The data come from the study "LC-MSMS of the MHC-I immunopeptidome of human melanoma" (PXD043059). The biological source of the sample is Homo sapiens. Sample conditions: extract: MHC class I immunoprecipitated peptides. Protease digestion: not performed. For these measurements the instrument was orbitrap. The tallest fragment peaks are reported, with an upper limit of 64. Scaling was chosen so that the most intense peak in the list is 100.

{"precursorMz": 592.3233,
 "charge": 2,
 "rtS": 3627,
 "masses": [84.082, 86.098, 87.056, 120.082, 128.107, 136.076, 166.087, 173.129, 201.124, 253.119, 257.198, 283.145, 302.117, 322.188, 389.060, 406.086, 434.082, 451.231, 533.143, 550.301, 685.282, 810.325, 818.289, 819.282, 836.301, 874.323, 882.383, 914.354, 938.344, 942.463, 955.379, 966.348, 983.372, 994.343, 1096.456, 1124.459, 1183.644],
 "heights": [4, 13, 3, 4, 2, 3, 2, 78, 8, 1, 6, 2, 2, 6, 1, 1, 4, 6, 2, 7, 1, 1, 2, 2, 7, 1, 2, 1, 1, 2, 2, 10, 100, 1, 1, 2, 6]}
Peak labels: 84.082 = immonium K-NH3, 86.098 = immonium L/I, 120.082 = immonium F, 166.087 = y1, 253.119 = y2, 942.463 = y8, 1183.644 = precursor
Potential peptides:
#1 KLLDKMTTSF (90%)
PTMs: none
Chemical formula: C53H90N12O16S
Theoretical neutral mass: 1182.6318 Da
Cleavages seen: 3 of 9
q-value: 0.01
From protein: Large ribosomal subunit protein bL35m (MRPL35, Q9NZE8)
Protein's organism: Homo sapiens